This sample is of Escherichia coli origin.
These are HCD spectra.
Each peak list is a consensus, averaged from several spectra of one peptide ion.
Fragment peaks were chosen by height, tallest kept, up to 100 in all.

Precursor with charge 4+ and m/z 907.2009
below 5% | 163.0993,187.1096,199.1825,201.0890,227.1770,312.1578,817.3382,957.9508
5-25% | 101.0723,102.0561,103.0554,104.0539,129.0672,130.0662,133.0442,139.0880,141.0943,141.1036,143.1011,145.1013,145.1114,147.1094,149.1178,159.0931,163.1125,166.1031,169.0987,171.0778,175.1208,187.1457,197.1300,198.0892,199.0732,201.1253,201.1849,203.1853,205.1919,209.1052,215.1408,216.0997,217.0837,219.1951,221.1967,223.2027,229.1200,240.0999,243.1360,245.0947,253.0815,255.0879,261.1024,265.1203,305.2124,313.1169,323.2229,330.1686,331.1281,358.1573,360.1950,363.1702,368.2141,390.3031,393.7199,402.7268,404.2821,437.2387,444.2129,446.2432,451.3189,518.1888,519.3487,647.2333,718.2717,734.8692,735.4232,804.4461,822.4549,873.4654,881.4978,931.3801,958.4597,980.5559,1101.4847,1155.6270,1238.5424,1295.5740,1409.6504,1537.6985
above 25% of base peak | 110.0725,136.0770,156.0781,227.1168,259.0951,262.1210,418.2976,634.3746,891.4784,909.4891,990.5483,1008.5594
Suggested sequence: (+304.21)-ITDTSSVFNTDLLYTIELGHGLNVAEC(+57.02)MAH
Chance of being right: 99%
Next best: -
Modifications: an iTRAQ 8-plex tag on the N-terminus and carbamidomethylation on C27
Elemental formula: C151[13C]7H249N40[15N]O52S2
Calculated monoisotopic mass: 3624.7747 Da
Protein match: Fumarate reductase flavoprotein subunit (frdA, P00363)
Location: 492-521
Taxon: Escherichia coli
Order not shown by the fragments: N9-L13, Y14-I16, E17-L18, G21-L22
What each peak is: y1 = 156.0781, Imm-H = 110.0725, b1 = 418.2976, b6-H2O = 891.4784, b3 = 634.3746, Imm-Y = 136.0770, b6 = 909.4891, b7 = 1008.5594, y2 = 227.1168, b7-H2O = 990.5483, int. FN = 262.1210, int. NT = 216.0997, cleaved tag = 305.2124, b8 = 1155.6270, b5-H2O = 804.4461, y12 = 1295.5740, b5 = 822.4549, int. TD = 217.0837, b4 = 735.4232, y10 = 1101.4847, b2 = 519.3487, Imm-M = 104.0539, int. DL = 229.1200, int. NTD = 331.1281, int. TI-H2O = 197.1300, Imm-E = 102.0561, y6 = 718.2717, int. TD-H2O = 199.0732, int. TI = 215.1408, y4 = 518.1888, Imm-C(cam) = 133.0442, y17++ iso1 = 958.4597, int. NTD-H2O = 313.1169, int. NTDL = 444.2129, int. TDL = 330.1686, y11 = 1238.5424, int. TI-CO = 187.1457, y3 = 358.1573, a7 = 980.5559, y5 = 647.2333, int. DL-CO = 201.1253, y2-H2O = 209.1052, int. IE = 243.1360, y8 = 931.3801, int. NT-H2O = 198.0892, int. YT = 265.1203, a6 = 881.4978, int. SV-H2O = 169.0987, y14 = 1537.6985, a1 = 390.3031, int. FNT = 363.1702, y7 = 817.3382, y17++ = 957.9508, int. TDL-H2O = 312.1578, int. LL-CO = 199.1825, int. LL = 227.1770, int. SV = 187.1096, int. AE = 201.0890